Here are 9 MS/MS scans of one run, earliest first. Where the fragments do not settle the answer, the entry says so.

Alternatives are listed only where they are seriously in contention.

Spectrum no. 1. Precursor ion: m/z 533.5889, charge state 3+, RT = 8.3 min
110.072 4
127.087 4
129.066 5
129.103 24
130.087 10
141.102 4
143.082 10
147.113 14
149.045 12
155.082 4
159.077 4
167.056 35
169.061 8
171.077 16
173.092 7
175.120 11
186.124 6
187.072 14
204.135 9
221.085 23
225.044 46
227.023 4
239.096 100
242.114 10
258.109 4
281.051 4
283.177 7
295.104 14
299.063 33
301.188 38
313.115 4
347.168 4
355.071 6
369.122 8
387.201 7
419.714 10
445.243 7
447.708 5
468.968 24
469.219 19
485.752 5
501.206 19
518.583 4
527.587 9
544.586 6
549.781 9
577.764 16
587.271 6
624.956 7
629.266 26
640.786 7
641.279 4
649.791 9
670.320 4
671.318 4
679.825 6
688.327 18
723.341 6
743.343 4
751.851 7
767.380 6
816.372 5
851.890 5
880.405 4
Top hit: GDRGDAGPK[Carbamidomethyl]GADGSPGK (prob. 0.40); or something unlisted (prob. 0.60)
Fragment ions:
110.072 4 none
127.087 4 none
129.066 5 none
129.103 24 y1-H2O+
130.087 10 y1-NH3+
141.102 4 none
143.082 10 none
147.113 14 y1+
149.045 12 none
155.082 4 none
159.077 4 none
167.056 35 none
169.061 8 none
171.077 16 none
173.092 7 none
175.120 11 none
186.124 6 y2-H2O+
187.072 14 none
204.135 9 y2+
221.085 23 none
225.044 46 none
227.023 4 none
239.096 100 none
242.114 10 int GSP
258.109 4 none
281.051 4 none
283.177 7 y3-H2O+
295.104 14 none
299.063 33 none
301.188 38 y3+
313.115 4 none
347.168 4 none
355.071 6 none
369.122 8 none
387.201 7 none
419.714 10 none
445.243 7 y5+
447.708 5 b9-NH3++
468.968 24 none
469.219 19 none
485.752 5 y10++
501.206 19 b5+
518.583 4 none
527.587 9 precursor-H2O+++
544.586 6 none
549.781 9 y12++
577.764 16 b12++
587.271 6 none
624.956 7 none
629.266 26 b7+
640.786 7 b14-H2O++
641.279 4 b14-NH3++
649.791 9 b14++
670.320 4 y8-H2O+
671.318 4 none
679.825 6 none
688.327 18 y8+
723.341 6 none
743.343 4 none
751.851 7 none
767.380 6 none
816.372 5 none
851.890 5 none
880.405 4 none

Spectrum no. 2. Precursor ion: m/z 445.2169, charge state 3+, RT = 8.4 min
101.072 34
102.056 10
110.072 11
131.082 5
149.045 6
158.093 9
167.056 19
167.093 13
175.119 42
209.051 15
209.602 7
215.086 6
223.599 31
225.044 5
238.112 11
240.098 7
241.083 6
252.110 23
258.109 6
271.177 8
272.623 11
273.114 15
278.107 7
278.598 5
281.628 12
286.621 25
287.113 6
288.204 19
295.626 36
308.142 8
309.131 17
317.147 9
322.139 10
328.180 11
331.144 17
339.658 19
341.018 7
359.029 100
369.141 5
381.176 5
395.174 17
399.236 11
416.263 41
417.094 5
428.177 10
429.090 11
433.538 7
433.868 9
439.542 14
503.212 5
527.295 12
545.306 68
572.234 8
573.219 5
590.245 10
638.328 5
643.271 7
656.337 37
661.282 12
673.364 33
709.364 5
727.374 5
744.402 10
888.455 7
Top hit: [Carbamidomethyl]-NHHGSAQEQLR (prob. 0.75); or something unlisted (prob. 0.25)
Fragment ions:
101.072 34 imm(Q)
102.056 10 imm(E)
110.072 11 imm(H)
131.082 5 none
149.045 6 none
158.093 9 y1-NH3+
167.056 19 none
167.093 13 none
175.119 42 y1+
209.051 15 none
209.602 7 none
215.086 6 b3-NH3++
223.599 31 b3++
225.044 5 none
238.112 11 none
240.098 7 int QE-H2O
241.083 6 none
252.110 23 b4++
258.109 6 int QE
271.177 8 y2-NH3+
272.623 11 none
273.114 15 none
278.107 7 none
278.598 5 none
281.628 12 none
286.621 25 b5-H2O++
287.113 6 b5-NH3++
288.204 19 y2+
295.626 36 b5++
308.142 8 none
309.131 17 b2+
317.147 9 none
322.139 10 b6-H2O++
328.180 11 y5-H2O++
331.144 17 b6++
339.658 19 none
341.018 7 none
359.029 100 none
369.141 5 none
381.176 5 none
395.174 17 b7++
399.236 11 y3-NH3+
416.263 41 y3+
417.094 5 none
428.177 10 b3-H2O+
429.090 11 none
433.538 7 none
433.868 9 none
439.542 14 precursor-NH3+++
503.212 5 b4+
527.295 12 y4-H2O+
545.306 68 y4+
572.234 8 b5-H2O+
573.219 5 b5-NH3+
590.245 10 b5+
638.328 5 none
643.271 7 b6-H2O+
656.337 37 y5-NH3+
661.282 12 b6+
673.364 33 y5+
709.364 5 none
727.374 5 y6-NH3+
744.402 10 y6+
888.455 7 y8+

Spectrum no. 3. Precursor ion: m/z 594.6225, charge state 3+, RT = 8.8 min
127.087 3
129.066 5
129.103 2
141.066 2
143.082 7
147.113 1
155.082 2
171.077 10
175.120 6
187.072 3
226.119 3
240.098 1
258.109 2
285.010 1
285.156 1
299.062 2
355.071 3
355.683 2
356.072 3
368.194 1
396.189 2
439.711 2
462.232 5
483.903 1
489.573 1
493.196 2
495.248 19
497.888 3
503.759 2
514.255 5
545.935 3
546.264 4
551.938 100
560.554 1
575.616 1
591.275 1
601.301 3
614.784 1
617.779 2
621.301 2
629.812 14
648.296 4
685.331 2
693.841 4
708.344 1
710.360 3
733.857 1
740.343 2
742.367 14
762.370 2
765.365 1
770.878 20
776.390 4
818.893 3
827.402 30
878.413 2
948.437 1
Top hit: GAP[Oxidation]GPQGPRGDKGETGER (prob. 0.75); or something unlisted (prob. 0.25)
Fragment ions:
127.087 3 none
129.066 5 b2+
129.103 2 none
141.066 2 none
143.082 7 none
147.113 1 none
155.082 2 none
171.077 10 none
175.120 6 y1+
187.072 3 none
226.119 3 none
240.098 1 none
258.109 2 none
285.010 1 none
285.156 1 none
299.062 2 none
355.071 3 none
355.683 2 none
356.072 3 none
368.194 1 a5+
396.189 2 b5+
439.711 2 none
462.232 5 y4+
483.903 1 none
489.573 1 none
493.196 2 none
495.248 19 none
497.888 3 none
503.759 2 none
514.255 5 y15+++
545.935 3 none
546.264 4 none
551.938 100 y16+++
560.554 1 none
575.616 1 y17+++
591.275 1 y5+
601.301 3 y11++
614.784 1 none
617.779 2 none
621.301 2 y12-NH3++
629.812 14 y12++
648.296 4 y6+
685.331 2 y13-NH3++
693.841 4 y13++
708.344 1 none
710.360 3 none
733.857 1 y14-NH3++
740.343 2 none
742.367 14 y14++
762.370 2 y15-NH3++
765.365 1 none
770.878 20 y15++
776.390 4 y7+
818.893 3 y16-NH3++
827.402 30 y16++
878.413 2 none
948.437 1 y9+

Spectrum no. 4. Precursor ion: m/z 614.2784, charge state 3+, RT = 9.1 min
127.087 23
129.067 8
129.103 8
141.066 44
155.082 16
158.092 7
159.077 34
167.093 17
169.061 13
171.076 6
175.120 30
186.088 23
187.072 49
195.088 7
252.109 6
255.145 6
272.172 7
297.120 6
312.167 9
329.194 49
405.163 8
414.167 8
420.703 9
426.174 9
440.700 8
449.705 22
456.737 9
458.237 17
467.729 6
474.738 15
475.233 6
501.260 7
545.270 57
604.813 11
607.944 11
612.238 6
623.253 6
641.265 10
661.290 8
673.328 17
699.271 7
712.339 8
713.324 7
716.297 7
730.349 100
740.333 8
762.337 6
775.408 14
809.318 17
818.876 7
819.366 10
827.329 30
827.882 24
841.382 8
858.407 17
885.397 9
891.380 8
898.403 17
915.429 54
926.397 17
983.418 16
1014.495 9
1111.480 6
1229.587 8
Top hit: ADSSGH[Carbamidomethyl]SQVGQGQSEGPR (prob. 0.70); or something unlisted (prob. 0.30)
Fragment ions:
127.087 23 int GP-CO
129.067 8 none
129.103 8 none
141.066 44 none
155.082 16 int GP
158.092 7 y1-NH3+
159.077 34 a2+
167.093 17 none
169.061 13 b2-H2O+
171.076 6 none
175.120 30 y1+
186.088 23 int GQ
187.072 49 b2+
195.088 7 none
252.109 6 int GH[Carbamidomethyl]
255.145 6 y2-NH3+
272.172 7 y2+
297.120 6 none
312.167 9 y3-NH3+
329.194 49 y3+
405.163 8 b8-H2O++
414.167 8 b8++
420.703 9 y8-H2O++
426.174 9 int SSGH[Carbamidomethyl]
440.700 8 none
449.705 22 y9-NH3++
456.737 9 none
458.237 17 y4+
467.729 6 none
474.738 15 none
475.233 6 none
501.260 7 none
545.270 57 y5+
604.813 11 none
607.944 11 none
612.238 6 b6+
623.253 6 none
641.265 10 none
661.290 8 none
673.328 17 y6+
699.271 7 b7+
712.339 8 y13++
713.324 7 y7-NH3+
716.297 7 none
730.349 100 y7+
740.333 8 none
762.337 6 none
775.408 14 none
809.318 17 b8-H2O+
818.876 7 y16-H2O++
819.366 10 y16-NH3++
827.329 30 b8+
827.882 24 y16++
841.382 8 y8-NH3+
858.407 17 y8+
885.397 9 y17++
891.380 8 none
898.403 17 y9-NH3+
915.429 54 y9+
926.397 17 b9+
983.418 16 b10+
1014.495 9 y10+
1111.480 6 b11+
1229.587 8 y12+

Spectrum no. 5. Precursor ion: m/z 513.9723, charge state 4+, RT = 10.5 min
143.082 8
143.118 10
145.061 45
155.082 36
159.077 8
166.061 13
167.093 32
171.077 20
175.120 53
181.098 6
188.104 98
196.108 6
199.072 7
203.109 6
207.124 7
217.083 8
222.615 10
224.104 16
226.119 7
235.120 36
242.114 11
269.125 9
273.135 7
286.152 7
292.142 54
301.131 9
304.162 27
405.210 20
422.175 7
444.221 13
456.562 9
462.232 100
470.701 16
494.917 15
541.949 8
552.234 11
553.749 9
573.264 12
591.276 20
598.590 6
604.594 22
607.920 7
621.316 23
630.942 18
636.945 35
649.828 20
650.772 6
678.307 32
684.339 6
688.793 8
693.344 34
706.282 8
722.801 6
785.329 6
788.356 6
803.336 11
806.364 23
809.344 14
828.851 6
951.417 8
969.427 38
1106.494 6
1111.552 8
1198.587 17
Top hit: GSPH[Carbamidomethyl]SSSSYHYQSEGTER (prob. 0.55); or [Carbamidomethyl]-GSPHSSSSYHYQSEGTER (prob. 0.20); or something unlisted (prob. 0.25)
Fragment ions for the first candidate:
143.082 8 none
143.118 10 none
145.061 45 b2+
155.082 36 none
159.077 8 int GT
166.061 13 none
167.093 32 none
171.077 20 none
175.120 53 y1+
181.098 6 none
188.104 98 none
196.108 6 none
199.072 7 int SE-H2O
203.109 6 y3++
207.124 7 none
217.083 8 int SE
222.615 10 y4-H2O++
224.104 16 b3-H2O+
226.119 7 none
235.120 36 none
242.114 11 b3+
269.125 9 none
273.135 7 int YH-CO
286.152 7 y2-H2O+
292.142 54 int PH[Carbamidomethyl]
301.131 9 int YH
304.162 27 y2+
405.210 20 y3+
422.175 7 none
444.221 13 y4-H2O+
456.562 9 none
462.232 100 y4+
470.701 16 none
494.917 15 none
541.949 8 none
552.234 11 none
553.749 9 y9++
573.264 12 y5-H2O+
591.276 20 y5+
598.590 6 none
604.594 22 y15+++
607.920 7 none
621.316 23 none
630.942 18 none
636.945 35 y16+++
649.828 20 none
650.772 6 none
678.307 32 y6+
684.339 6 none
688.793 8 none
693.344 34 none
706.282 8 none
722.801 6 b13-H2O++
785.329 6 none
788.356 6 y7-H2O+
803.336 11 none
806.364 23 y7+
809.344 14 y14++
828.851 6 none
951.417 8 y8-H2O+
969.427 38 y8+
1106.494 6 y9+
1111.552 8 none
1198.587 17 none

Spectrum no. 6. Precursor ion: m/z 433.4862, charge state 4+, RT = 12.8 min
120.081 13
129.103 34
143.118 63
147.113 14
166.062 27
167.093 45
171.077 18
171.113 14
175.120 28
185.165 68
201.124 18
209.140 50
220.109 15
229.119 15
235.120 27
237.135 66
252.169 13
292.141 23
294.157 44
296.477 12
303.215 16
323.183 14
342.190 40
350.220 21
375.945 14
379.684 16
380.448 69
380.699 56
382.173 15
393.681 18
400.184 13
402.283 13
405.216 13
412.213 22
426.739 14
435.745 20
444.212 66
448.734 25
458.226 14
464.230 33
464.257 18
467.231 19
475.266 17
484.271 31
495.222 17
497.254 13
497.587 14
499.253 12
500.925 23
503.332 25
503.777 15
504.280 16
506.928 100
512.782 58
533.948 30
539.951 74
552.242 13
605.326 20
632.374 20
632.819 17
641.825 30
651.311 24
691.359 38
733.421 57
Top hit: LVHVEEPH[Carbamidomethyl]TETVRK (prob. 0.70); or something unlisted (prob. 0.30)
Fragment ions:
120.081 13 none
129.103 34 y1-H2O+
143.118 63 none
147.113 14 y1+
166.062 27 none
167.093 45 none
171.077 18 none
171.113 14 none
175.120 28 none
185.165 68 a2+
201.124 18 none
209.140 50 none
220.109 15 none
229.119 15 none
235.120 27 none
237.135 66 none
252.169 13 y4++
292.141 23 none
294.157 44 none
296.477 12 none
303.215 16 y2+
323.183 14 none
342.190 40 y8+++
350.220 21 b3+
375.945 14 none
379.684 16 none
380.448 69 y12++++
380.699 56 y12++++ M+1
382.173 15 none
393.681 18 none
400.184 13 none
402.283 13 y3+
405.216 13 y13++++
412.213 22 none
426.739 14 none
435.745 20 none
444.212 66 none
448.734 25 none
458.226 14 none
464.230 33 none
464.257 18 y7++
467.231 19 none
475.266 17 none
484.271 31 none
495.222 17 int HVEE
497.254 13 none
497.587 14 none
499.253 12 none
500.925 23 none
503.332 25 y4+
503.777 15 y8-H2O++
504.280 16 y8-H2O++ M+1
506.928 100 y12+++
512.782 58 y8++
533.948 30 none
539.951 74 y13+++
552.242 13 none
605.326 20 none
632.374 20 y5+
632.819 17 y10-H2O++
641.825 30 y10++
651.311 24 none
691.359 38 y11++
733.421 57 y6+

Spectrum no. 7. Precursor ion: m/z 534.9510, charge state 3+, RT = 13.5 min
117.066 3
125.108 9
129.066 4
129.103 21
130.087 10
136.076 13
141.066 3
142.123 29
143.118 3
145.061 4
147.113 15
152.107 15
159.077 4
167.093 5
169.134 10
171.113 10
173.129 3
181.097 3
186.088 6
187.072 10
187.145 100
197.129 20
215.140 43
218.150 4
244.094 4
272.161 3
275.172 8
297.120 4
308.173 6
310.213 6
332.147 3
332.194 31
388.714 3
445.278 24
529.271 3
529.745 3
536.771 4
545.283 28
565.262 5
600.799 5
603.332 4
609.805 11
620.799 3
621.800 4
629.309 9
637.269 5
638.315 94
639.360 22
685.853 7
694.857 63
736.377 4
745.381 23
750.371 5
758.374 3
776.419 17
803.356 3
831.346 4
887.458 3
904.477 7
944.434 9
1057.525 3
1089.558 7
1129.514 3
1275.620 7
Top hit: LTIGEGQQHH[Carbamidomethyl]LGGAK (prob. 0.75); or something unlisted (prob. 0.25)
Fragment ions:
117.066 3 none
125.108 9 none
129.066 4 int GA
129.103 21 y1-H2O+
130.087 10 y1-NH3+
136.076 13 none
141.066 3 none
142.123 29 none
143.118 3 int IG-CO
145.061 4 none
147.113 15 y1+
152.107 15 none
159.077 4 int GE-CO
167.093 5 none
169.134 10 none
171.113 10 int IG
173.129 3 none
181.097 3 none
186.088 6 int GQ
187.072 10 int GE
187.145 100 a2+
197.129 20 b2-H2O+
215.140 43 b2+
218.150 4 y2+
244.094 4 int GEG
272.161 3 int TIG
275.172 8 y3+
297.120 4 none
308.173 6 int H[Carbamidomethyl]L
310.213 6 b3-H2O+
332.147 3 int HH[Carbamidomethyl]
332.194 31 y4+
388.714 3 y7++
445.278 24 y5+
529.271 3 precursor-NH3+++
529.745 3 none
536.771 4 y10-NH3++
545.283 28 y10++
565.262 5 none
600.799 5 y11-H2O++
603.332 4 none
609.805 11 y11++
620.799 3 none
621.800 4 none
629.309 9 y12-H2O++
637.269 5 none
638.315 94 y12++
639.360 22 y6+
685.853 7 y13-H2O++
694.857 63 y13++
736.377 4 y14-H2O++
745.381 23 y14++
750.371 5 none
758.374 3 none
776.419 17 y7+
803.356 3 none
831.346 4 none
887.458 3 y8-NH3+
904.477 7 y8+
944.434 9 none
1057.525 3 none
1089.558 7 y10+
1129.514 3 none
1275.620 7 y12+

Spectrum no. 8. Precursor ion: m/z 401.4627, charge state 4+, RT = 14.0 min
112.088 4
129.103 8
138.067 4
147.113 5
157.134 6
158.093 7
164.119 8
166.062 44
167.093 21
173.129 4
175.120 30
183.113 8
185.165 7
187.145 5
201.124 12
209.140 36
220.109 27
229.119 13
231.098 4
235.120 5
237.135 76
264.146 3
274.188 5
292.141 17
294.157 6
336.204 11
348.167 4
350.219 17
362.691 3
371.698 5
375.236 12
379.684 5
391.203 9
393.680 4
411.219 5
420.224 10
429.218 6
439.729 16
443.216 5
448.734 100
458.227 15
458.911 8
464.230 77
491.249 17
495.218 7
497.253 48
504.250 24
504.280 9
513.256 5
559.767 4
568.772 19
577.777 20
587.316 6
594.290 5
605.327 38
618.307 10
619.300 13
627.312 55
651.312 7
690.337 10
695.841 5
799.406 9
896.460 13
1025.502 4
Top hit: LVHVEEPH[Carbamidomethyl]TETVR (prob. 0.75); or something unlisted (prob. 0.25)
Fragment ions:
112.088 4 imm(R-NH3)
129.103 8 none
138.067 4 none
147.113 5 none
157.134 6 none
158.093 7 y1-NH3+
164.119 8 none
166.062 44 none
167.093 21 none
173.129 4 int TV-CO
175.120 30 y1+
183.113 8 int TV-H2O
185.165 7 a2+
187.145 5 none
201.124 12 int TV
209.140 36 int VH-CO
220.109 27 none
229.119 13 int VE
231.098 4 int TE
235.120 5 none
237.135 76 int VH
264.146 3 int PH[Carbamidomethyl]-CO
274.188 5 y2+
292.141 17 int PH[Carbamidomethyl]
294.157 6 none
336.204 11 int VHV
348.167 4 none
350.219 17 b3+
362.691 3 none
371.698 5 none
375.236 12 y3+
379.684 5 none
391.203 9 y6-H2O++
393.680 4 none
411.219 5 none
420.224 10 none
429.218 6 none
439.729 16 y7-H2O++
443.216 5 none
448.734 100 y7++
458.227 15 none
458.911 8 none
464.230 77 y11+++
491.249 17 none
495.218 7 int HVEE
497.253 48 y12+++
504.250 24 y8-H2O++
504.280 9 y4+
513.256 5 y8++
559.767 4 none
568.772 19 y9-H2O++
577.777 20 y9++
587.316 6 y5-H2O+
594.290 5 none
605.327 38 y5+
618.307 10 y10-H2O++
619.300 13 none
627.312 55 y10++
651.312 7 none
690.337 10 none
695.841 5 y11++
799.406 9 y6+
896.460 13 y7+
1025.502 4 y8+

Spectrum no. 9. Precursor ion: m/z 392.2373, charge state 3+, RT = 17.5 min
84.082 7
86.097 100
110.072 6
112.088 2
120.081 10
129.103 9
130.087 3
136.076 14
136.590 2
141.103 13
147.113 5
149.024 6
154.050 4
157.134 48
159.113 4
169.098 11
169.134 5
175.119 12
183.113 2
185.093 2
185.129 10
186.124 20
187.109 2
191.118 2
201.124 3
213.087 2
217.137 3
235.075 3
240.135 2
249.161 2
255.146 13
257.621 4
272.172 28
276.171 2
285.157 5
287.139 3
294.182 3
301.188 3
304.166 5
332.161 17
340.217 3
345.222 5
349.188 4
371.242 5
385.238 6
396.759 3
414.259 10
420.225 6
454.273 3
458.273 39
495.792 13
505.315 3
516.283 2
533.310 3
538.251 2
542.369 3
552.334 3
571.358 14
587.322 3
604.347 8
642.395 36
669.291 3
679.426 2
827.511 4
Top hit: ALYK[Carbamidomethyl]AISVPR (prob. 0.90)
Modifications: carbamidomethylation on K4
Precursor error: +2.6 ppm
Share of listed intensity explained: 73%
Source protein: Desmoplakin (DSP, P15924)
Order taken from the database: none
Fragment ions:
84.082 7 none
86.097 100 imm(L/I)
110.072 6 none
112.088 2 imm(R-NH3)
120.081 10 none
129.103 9 none
130.087 3 none
136.076 14 imm(Y)
136.590 2 y2++
141.103 13 none
147.113 5 none
149.024 6 none
154.050 4 none
157.134 48 a2+
159.113 4 int SV-CO
169.098 11 int SV-H2O
169.134 5 none
175.119 12 y1+
183.113 2 int IS-H2O
185.093 2 none
185.129 10 b2+
186.124 20 y3++
187.109 2 int SV
191.118 2 none
201.124 3 int IS
213.087 2 none
217.137 3 none
235.075 3 none
240.135 2 none
249.161 2 none
255.146 13 y2-NH3+
257.621 4 none
272.172 28 y2+
276.171 2 none
285.157 5 none
287.139 3 none
294.182 3 none
301.188 3 none
304.166 5 none
332.161 17 none
340.217 3 none
345.222 5 none
349.188 4 int YK[Carbamidomethyl]
371.242 5 y3+
385.238 6 none
396.759 3 none
414.259 10 y7++
420.225 6 int YK[Carbamidomethyl]A
454.273 3 none
458.273 39 y4+
495.792 13 y8++
505.315 3 a4+
516.283 2 b4-NH3+
533.310 3 b4+
538.251 2 none
542.369 3 none
552.334 3 y9++
571.358 14 y5+
587.322 3 b5-NH3+
604.347 8 b5+
642.395 36 y6+
669.291 3 none
679.426 2 none
827.511 4 y7+

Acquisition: Biological source: Homo sapiens. Proteins separated by SDS-PAGE (silver-stained, non-reduced complexes); gel bands excised and digested in-gel with trypsin; LC-MS/MS on Orbitrap Eclipse to identify proteins and disulfide-linked peptides. The enzyme used for digestion was trypsin. Note that the data were acquired on Orbitrap Eclipse with HCD fragmentation.